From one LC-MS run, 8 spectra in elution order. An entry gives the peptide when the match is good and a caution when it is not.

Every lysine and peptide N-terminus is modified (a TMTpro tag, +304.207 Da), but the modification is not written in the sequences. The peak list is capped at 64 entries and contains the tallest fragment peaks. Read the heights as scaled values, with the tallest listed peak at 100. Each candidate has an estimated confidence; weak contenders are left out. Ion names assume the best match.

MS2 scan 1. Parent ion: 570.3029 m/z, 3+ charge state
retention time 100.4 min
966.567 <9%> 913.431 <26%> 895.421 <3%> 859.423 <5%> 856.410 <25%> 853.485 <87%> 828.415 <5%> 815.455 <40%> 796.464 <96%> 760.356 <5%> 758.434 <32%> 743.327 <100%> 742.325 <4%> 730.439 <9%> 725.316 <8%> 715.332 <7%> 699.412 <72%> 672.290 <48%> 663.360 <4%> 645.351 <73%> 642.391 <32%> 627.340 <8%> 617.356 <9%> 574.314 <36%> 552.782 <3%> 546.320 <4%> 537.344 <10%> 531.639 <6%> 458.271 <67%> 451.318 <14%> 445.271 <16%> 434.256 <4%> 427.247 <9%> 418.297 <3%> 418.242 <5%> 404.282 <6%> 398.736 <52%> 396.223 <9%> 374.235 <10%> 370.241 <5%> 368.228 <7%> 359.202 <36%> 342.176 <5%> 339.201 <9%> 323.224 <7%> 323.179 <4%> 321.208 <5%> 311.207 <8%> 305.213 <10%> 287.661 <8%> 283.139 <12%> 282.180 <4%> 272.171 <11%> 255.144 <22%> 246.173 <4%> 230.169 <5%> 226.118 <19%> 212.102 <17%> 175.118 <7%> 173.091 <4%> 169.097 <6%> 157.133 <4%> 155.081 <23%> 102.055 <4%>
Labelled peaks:
m/z 175.118: y1 +R
m/z 272.171: y2 +P
m/z 359.202: y3 +S
m/z 458.271: y4 +V
m/z 642.391: y6 +AL
m/z 699.412: y7 +G
m/z 796.464: y8 +P
m/z 398.736: y8++
m/z 853.485: y9 +G
m/z 427.247: y9++
m/z 966.567: y10 +L
m/z 672.290: b3 +S(+79.97)AE
m/z 743.327: b4 +A
m/z 856.410: b5 +L
m/z 913.431: b6 +G
m/z 255.144: y2-NH3
m/z 342.176: y3-NH3
m/z 418.242: y9-H2O++
m/z 445.271: b2-H3PO4
m/z 574.314: b3-H3PO4
m/z 645.351: b4-H3PO4
m/z 725.316: b4-H2O
m/z 758.434: b5-H3PO4
m/z 815.455: b6-H3PO4
m/z 895.421: b6-H2O
m/z 715.332: a4
m/z 828.415: a5
m/z 155.081: int. GP
m/z 212.102: int. GPG
m/z 226.118: int. PGA
m/z 283.139: int. GPGA
m/z 339.201: int. ALGP
m/z 102.055: E immonium
m/z 305.213: whole tag
Top candidate: S(+79.97)AEALGPGALVSPR
Estimated confidence: very high
Other contenders: none in contention
Mods: phosphorylation on S1
Calculated monoisotopic mass: 1707.8881 Da
Matched intensity: 85%
Order not fixed by the main ion series: S1-E3, A9-L10

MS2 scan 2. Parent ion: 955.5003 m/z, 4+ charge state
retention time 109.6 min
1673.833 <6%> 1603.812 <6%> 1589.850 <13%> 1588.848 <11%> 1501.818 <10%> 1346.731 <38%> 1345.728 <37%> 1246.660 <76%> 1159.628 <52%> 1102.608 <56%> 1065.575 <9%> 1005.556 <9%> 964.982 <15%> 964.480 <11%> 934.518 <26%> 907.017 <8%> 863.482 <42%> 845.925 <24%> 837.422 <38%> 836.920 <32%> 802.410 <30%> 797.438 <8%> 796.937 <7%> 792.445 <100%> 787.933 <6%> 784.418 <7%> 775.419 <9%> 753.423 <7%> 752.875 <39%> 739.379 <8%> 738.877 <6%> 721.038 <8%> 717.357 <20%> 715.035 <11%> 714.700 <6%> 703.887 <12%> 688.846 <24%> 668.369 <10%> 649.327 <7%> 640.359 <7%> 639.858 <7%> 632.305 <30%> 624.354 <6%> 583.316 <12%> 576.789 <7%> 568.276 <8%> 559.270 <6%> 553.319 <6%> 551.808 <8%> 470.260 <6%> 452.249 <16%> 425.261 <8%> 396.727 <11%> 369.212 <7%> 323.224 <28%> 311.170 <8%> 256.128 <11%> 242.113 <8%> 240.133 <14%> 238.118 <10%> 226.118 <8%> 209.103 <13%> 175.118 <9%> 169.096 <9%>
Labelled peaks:
m/z 175.118: y1 +R
m/z 425.261: y3 +HL
m/z 553.319: y4 +Q
m/z 624.354: y5 +A
m/z 792.445: y7 +PA
m/z 396.727: y7++
m/z 863.482: y8 +A
m/z 934.518: y9 +A
m/z 1005.556: y10 +A
m/z 1102.608: y11 +P
m/z 551.808: y11++
m/z 1159.628: y12 +G
m/z 1246.660: y13 +S
m/z 1345.728: y14 +V
m/z 1501.818: y16 +GV
m/z 1588.848: y17 +S
m/z 568.276: b8++
m/z 632.305: b9++ +Q
m/z 688.846: b10++ +L
m/z 717.357: b11++ +G
m/z 752.875: b12++ +A
m/z 1603.812: b13 +V
m/z 802.410: b13++
m/z 845.925: b14++ +S
m/z 775.419: y7-NH3
m/z 559.270: b8-H2O++
m/z 583.316: b9-H3PO4++
m/z 639.858: b10-H3PO4++
m/z 668.369: b11-H3PO4++
m/z 703.887: b12-H3PO4++
m/z 753.423: b13-H3PO4++
m/z 796.937: b14-H3PO4++
m/z 836.920: b14-H2O++
m/z 964.480: b17-H2O++
m/z 169.096: int. PA
m/z 226.118: int. GPA
m/z 238.118: int. PAS-H2O
m/z 240.133: int. PAA
m/z 242.113: int. SPG
m/z 256.128: int. PAS
m/z 311.170: int. PAAA
m/z 369.212: int. PASL
m/z 470.260: int. PGTLT
m/z 640.359: b10-H3PO4++ isotope
m/z 797.438: b14-H3PO4++ isotope
m/z 837.422: b14-H2O++ isotope
m/z 964.982: b17-H2O++ isotope
m/z 1346.731: y14 isotope
m/z 1589.850: y17 isotope
Top candidate: AHSS(+79.97)PASLQLGAVSPGTLTASGVVSGPAAAPAAQHLR
Estimated confidence: low
Other contenders: AHS(+79.97)SPASLQLGAVSPGTLTASGVVSGPAAAPAAQHLR - very low; AHSSPAS(+79.97)LQLGAVSPGTLTASGVVSGPAAAPAAQHLR - very low
Same sequence; the site is what is uncertain.

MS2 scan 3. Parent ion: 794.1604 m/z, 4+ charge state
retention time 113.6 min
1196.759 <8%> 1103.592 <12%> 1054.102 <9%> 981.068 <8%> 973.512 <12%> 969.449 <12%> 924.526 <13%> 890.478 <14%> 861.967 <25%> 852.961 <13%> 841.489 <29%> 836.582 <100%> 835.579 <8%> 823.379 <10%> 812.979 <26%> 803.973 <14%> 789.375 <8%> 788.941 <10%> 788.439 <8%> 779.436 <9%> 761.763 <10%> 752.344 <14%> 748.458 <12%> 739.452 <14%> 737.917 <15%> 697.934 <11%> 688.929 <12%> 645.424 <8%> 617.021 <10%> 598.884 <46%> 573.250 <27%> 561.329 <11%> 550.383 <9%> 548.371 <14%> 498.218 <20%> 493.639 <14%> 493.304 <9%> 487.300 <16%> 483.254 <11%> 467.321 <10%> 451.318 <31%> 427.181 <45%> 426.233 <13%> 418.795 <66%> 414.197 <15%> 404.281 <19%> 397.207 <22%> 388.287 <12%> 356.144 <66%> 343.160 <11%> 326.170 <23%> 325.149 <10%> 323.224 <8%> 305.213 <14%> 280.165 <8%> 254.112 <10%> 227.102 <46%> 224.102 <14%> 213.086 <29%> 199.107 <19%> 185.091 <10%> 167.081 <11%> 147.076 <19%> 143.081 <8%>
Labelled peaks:
m/z 147.076: y2 +AG
m/z 573.250: y6
m/z 969.449: y10
m/z 404.281: b1 +V
m/z 836.582: b2 +K
m/z 418.795: b2++
m/z 467.321: b3++ +P
m/z 861.967: b10++
m/z 890.478: b11++ +G
m/z 1196.759: b6-H3PO4
m/z 598.884: b6-H3PO4++
m/z 697.934: b8-H3PO4++
m/z 737.917: b8-H2O++
m/z 748.458: b9-H3PO4++
m/z 788.439: b9-H2O++
m/z 812.979: b10-H3PO4++
m/z 852.961: b10-H2O++
m/z 841.489: b11-H3PO4++
m/z 973.512: b13-H2O++
m/z 1054.102: b15-H3PO4++
m/z 143.081: int. AA
m/z 167.081: int. PS-H2O
m/z 185.091: int. PS
m/z 199.107: int. PT
m/z 213.086: int. PD
m/z 227.102: int. PE
m/z 326.170: int. PDL
m/z 356.144: int. PEE
m/z 397.207: int. PDLA
m/z 426.233: int. PSLQ
m/z 427.181: int. APEE
m/z 498.218: int. PEEAA
m/z 305.213: whole tag
m/z 788.941: b9-H2O++ isotope
Top candidate: VKPPPS(+79.97)PTTEGPSLQPDLAPEEAAG
Estimated confidence: high
Other contenders: none in contention
Mods: phosphorylation on S6
Calculated monoisotopic mass: 3172.6190 Da
Matched intensity: 70%
Order not fixed by the main ion series: P4-E10, P12-Q15, P16-A19, P20-A23, A24-G25

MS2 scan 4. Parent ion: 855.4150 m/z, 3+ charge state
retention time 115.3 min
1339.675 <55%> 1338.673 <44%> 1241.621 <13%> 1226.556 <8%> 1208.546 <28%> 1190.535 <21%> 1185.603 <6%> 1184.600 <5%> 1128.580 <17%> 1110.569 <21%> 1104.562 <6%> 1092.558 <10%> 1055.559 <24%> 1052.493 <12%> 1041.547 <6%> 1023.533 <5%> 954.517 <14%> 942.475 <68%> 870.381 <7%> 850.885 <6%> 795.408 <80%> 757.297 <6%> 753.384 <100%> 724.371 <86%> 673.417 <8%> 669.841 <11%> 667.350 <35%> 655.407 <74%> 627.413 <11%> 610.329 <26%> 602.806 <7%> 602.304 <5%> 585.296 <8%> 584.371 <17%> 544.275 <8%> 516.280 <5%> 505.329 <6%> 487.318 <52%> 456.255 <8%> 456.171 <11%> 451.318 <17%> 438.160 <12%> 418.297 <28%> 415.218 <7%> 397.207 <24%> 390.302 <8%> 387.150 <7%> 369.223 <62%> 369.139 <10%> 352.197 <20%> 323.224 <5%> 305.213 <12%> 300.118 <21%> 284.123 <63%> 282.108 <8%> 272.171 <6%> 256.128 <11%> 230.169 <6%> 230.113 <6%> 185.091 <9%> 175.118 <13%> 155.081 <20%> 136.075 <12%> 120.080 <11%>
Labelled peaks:
m/z 175.118: y1 +R
m/z 272.171: y2 +P
m/z 369.223: y3 +P
m/z 456.255: y4 +S
m/z 610.329: y6 +PG
m/z 667.350: y7 +G
m/z 724.371: y8 +G
m/z 795.408: y9 +A
m/z 942.475: y10 +F
m/z 1055.559: y11 +L
m/z 1184.600: y12 +E
m/z 1241.621: y13 +G
m/z 1338.673: y14 +P
m/z 669.841: y14++
m/z 418.297: b1 +I
m/z 585.296: b2 +S(+79.97)
m/z 753.384: b4 +PA
m/z 1052.493: b7 +PSD
m/z 1226.556: b9 +SS
m/z 352.197: y3-NH3
m/z 487.318: b2-H3PO4
m/z 584.371: b3-H3PO4
m/z 655.407: b4-H3PO4
m/z 954.517: b7-H3PO4
m/z 1041.547: b8-H3PO4
m/z 1128.580: b9-H3PO4
m/z 1208.546: b9-H2O
m/z 390.302: a1
m/z 155.081: int. PG
m/z 185.091: int. PS
m/z 256.128: int. APS
m/z 282.108: int. PSD-H2O
m/z 284.123: int. PGE
m/z 300.118: int. PSD
m/z 387.150: int. PSDS
m/z 397.207: int. PGEL
m/z 544.275: int. PGELF
m/z 120.080: F immonium
m/z 305.213: whole tag
m/z 1185.603: y12 isotope
m/z 1339.675: y14 isotope
Top candidate: IS(+79.97)PAPSDSSPGELFAGGPGSPPR
Estimated confidence: very high
Other contenders: none in contention
Mods: phosphorylation on S2
Calculated monoisotopic mass: 2563.2280 Da
Matched intensity: 84%
Order not fixed by the main ion series: P3-A4, P5-D7, P18-G19

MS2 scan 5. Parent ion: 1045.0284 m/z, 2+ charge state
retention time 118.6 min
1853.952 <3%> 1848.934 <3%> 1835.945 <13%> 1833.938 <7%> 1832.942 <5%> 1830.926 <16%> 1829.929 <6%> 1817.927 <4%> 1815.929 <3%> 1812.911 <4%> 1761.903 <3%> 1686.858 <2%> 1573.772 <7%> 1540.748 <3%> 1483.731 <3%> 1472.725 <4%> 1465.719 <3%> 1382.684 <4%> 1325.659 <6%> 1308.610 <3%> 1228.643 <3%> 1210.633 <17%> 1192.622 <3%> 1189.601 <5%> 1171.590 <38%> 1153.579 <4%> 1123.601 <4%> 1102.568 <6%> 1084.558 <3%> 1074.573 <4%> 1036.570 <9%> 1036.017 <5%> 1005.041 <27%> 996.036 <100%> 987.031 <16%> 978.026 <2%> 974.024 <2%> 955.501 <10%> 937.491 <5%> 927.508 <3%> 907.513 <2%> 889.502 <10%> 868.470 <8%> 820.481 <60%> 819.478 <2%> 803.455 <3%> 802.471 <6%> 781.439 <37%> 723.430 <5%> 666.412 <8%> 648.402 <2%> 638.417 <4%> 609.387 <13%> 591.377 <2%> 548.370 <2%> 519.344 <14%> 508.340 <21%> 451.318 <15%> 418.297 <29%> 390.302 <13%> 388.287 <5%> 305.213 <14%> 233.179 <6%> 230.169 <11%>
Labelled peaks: none made
Top candidate: not identified

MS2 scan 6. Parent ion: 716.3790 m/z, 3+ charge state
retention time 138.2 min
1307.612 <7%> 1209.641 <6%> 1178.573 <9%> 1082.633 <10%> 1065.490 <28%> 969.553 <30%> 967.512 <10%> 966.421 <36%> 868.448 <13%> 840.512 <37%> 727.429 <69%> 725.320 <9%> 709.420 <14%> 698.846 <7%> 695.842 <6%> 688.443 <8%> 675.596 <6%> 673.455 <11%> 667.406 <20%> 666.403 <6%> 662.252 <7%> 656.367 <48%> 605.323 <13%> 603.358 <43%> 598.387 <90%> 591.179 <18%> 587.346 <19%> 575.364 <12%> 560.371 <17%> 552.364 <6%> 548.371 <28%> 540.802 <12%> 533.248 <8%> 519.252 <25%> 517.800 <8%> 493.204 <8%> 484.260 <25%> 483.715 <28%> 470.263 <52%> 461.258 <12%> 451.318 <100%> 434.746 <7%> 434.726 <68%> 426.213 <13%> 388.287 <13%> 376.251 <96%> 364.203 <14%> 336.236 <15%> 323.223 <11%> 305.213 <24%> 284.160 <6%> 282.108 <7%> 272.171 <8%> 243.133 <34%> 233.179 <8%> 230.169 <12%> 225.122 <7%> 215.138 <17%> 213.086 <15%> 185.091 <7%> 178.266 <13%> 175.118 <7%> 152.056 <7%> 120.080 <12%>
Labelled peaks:
m/z 451.318: y1 +K
m/z 598.387: y2 +F
m/z 727.429: y3 +E
m/z 840.512: y4 +I
m/z 969.553: y5 +E
m/z 1082.633: y6 +L
m/z 376.251: b1 +A
m/z 587.346: b3 +PN
m/z 966.421: b6 +S(+79.97)PD
m/z 1065.490: b7 +V
m/z 1178.573: b8 +L
m/z 1307.612: b9 +E
m/z 709.420: y3-H2O
m/z 656.367: b4-H3PO4
m/z 868.448: b6-H3PO4
m/z 967.512: b7-H3PO4
m/z 1209.641: b9-H3PO4
m/z 185.091: int. PD-CO
m/z 213.086: int. PD
m/z 215.138: int. LE-CO
m/z 225.122: int. LE-H2O
m/z 243.133: int. LE
m/z 591.179: int. PNS(+79.97)PD
m/z 120.080: F immonium
m/z 305.213: whole tag
Top candidate: APNS(+79.97)PDVLEIEFK
Estimated confidence: very high
Other contenders: none in contention
Mods: phosphorylation on S4
Calculated monoisotopic mass: 2146.1208 Da
Matched intensity: 56%
Order not fixed by the main ion series: P2-N3, S4-D6

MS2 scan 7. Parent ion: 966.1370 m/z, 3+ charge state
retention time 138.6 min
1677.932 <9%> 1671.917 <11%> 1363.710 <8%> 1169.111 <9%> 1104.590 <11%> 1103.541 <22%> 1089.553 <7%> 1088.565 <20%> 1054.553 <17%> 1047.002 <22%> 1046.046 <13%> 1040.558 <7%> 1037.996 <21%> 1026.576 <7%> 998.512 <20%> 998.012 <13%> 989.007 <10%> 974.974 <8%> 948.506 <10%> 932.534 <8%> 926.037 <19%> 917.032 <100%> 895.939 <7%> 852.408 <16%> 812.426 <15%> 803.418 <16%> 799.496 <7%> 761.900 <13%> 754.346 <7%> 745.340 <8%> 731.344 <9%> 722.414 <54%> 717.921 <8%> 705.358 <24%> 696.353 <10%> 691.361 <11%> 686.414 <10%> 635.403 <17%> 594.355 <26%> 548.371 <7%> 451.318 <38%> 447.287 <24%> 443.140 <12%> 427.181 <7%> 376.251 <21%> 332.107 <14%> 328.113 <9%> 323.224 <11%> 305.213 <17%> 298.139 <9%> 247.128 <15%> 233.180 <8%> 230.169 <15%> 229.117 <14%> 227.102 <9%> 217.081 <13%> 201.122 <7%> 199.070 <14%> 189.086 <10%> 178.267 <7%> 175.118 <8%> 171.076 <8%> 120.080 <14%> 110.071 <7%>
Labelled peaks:
m/z 247.128: y2 +DL
m/z 376.251: b1 +A
m/z 447.287: b2 +A
m/z 594.355: b3 +F
m/z 722.414: b4 +Q
m/z 948.506: b6 +PE
m/z 754.346: b11++
m/z 974.974: b15++
m/z 1047.002: b17++ +SG
m/z 1103.541: b18++ +L
m/z 229.117: y2-H2O
m/z 1088.565: b8-H3PO4
m/z 705.358: b11-H3PO4++
m/z 745.340: b11-H2O++
m/z 761.900: b12-H3PO4++
m/z 812.426: b13-H3PO4++
m/z 852.408: b13-H2O++
m/z 998.012: b17-H3PO4++
m/z 1037.996: b17-H2O++
m/z 1054.553: b18-H3PO4++
m/z 189.086: int. ES-CO
m/z 199.070: int. ES-H2O
m/z 217.081: int. ES
m/z 227.102: int. PE
m/z 298.139: int. PEA
m/z 332.107: int. SED
m/z 110.071: H immonium
m/z 120.080: F immonium
m/z 305.213: whole tag
m/z 998.512: b17-H3PO4++ isotope
Top candidate: AAFQPEAS(+79.97)PSHLTLNSGLVESEDL
Estimated confidence: moderate
Other contenders: AAFQPEASPS(+79.97)HLTLNSGLVESEDL - very low
Same sequence; the site is what is uncertain.

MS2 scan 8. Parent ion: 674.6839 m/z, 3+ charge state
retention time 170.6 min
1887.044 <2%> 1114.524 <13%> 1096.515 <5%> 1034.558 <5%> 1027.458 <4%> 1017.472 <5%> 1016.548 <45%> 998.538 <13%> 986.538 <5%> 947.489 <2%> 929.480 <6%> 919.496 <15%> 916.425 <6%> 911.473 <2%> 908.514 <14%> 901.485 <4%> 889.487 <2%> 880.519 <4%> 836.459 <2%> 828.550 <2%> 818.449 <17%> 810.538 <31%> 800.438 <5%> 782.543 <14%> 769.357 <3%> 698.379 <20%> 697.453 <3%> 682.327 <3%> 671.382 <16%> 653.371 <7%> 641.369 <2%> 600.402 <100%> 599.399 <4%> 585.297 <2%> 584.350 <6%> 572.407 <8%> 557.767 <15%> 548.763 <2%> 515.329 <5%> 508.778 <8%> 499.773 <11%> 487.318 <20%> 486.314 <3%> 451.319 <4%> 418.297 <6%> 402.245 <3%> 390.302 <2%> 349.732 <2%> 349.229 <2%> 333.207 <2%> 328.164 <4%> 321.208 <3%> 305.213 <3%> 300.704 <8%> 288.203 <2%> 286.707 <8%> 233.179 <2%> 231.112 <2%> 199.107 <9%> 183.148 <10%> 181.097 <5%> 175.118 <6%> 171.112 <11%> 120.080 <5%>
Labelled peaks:
m/z 175.118: y1 +R
m/z 288.203: y2 +L
m/z 402.245: y3 +N
m/z 515.329: y4 +L
m/z 682.327: y5 +S(+79.97)
m/z 769.357: y6 +S
m/z 916.425: y7 +F
m/z 1017.472: y8 +T
m/z 1114.524: y9 +P
m/z 557.767: y9++
m/z 418.297: b1 +I
m/z 585.297: b2 +S(+79.97)
m/z 698.379: b3 +L
m/z 908.514: b5 +PL
m/z 584.350: y5-H3PO4
m/z 671.382: y6-H3PO4
m/z 818.449: y7-H3PO4
m/z 919.496: y8-H3PO4
m/z 1016.548: y9-H3PO4
m/z 1096.515: y9-H2O
m/z 508.778: y9-H3PO4++
m/z 548.763: y9-H2O++
m/z 487.318: b2-H3PO4
m/z 600.402: b3-H3PO4
m/z 697.453: b4-H3PO4
m/z 810.538: b5-H3PO4
m/z 390.302: a1
m/z 880.519: a5
m/z 171.112: int. PT-CO
m/z 181.097: int. PT-H2O
m/z 199.107: int. PT
m/z 120.080: F immonium
m/z 305.213: whole tag
Top candidate: IS(+79.97)LPLPTFSS(+79.97)LNLR
Estimated confidence: very high
Other contenders: none in contention
Mods: phosphorylation on S2 and phosphorylation on S10
Calculated monoisotopic mass: 2021.0324 Da
Matched intensity: 73%
Order not fixed by the main ion series: P4-L5

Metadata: Sample conditions: fraction: 1. Proteins were subjected to digestion with trypsin. How were the ions fragmented? By HCD.